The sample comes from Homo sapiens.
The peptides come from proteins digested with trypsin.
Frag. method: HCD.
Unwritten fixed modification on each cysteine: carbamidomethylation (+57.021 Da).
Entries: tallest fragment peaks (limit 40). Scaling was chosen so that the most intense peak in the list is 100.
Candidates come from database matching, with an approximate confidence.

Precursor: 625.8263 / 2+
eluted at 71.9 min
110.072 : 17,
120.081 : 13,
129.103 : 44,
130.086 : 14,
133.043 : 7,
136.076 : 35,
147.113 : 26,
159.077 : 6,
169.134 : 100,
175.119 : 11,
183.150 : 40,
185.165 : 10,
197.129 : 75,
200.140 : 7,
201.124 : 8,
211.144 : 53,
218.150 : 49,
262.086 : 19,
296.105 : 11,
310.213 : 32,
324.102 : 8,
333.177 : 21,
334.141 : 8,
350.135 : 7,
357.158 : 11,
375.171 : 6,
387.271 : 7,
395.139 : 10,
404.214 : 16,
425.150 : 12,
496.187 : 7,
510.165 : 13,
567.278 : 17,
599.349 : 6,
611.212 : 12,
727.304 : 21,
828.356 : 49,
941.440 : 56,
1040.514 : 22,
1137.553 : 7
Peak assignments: 129.10 is y1-H2O | 130.09 is y1-NH3 | 133.04 is imm. C(cam) | 136.08 is imm. Y | 147.11 is y1 | 169.13 is int. PV-CO | 183.15 is a2 | 197.13 is int. PV | 200.14 is y2-H2O | 201.12 is y2-NH3 | 211.14 is b2 | 218.15 is y2 | 262.09 is int. TC | 296.11 is int. CY-CO | 310.21 is b3 | 324.10 is int. CY | 333.18 is y3 | 350.14 is int. YAD | 357.16 is int. ITC-H2O | 375.17 is int. ITC | 395.14 is int. CYA | 404.21 is y4 | 425.15 is int. TCY | 496.19 is int. TCYA | 510.17 is int. CYAD | 567.28 is y5 | 727.30 is y6 | 828.36 is y7 | 941.44 is y8 | 1040.51 is y9 | 1137.55 is y10
Proposed peptides:
1. LPVITCYADAK 99%
Mods: only the fixed ones | Chemical formula: C56H91N13O17S | Theoretical neutral mass: 1249.6377 Da | Mass error: +0.3 ppm | Share of listed intensity explained: 90% | Cleavages seen: 10 of 10 | Protein: Protein RRP5 homolog (PDCD11, Q14690) | Residues: 530-540 | Taxon: Homo sapiens | Order not fixed by the main ion series: none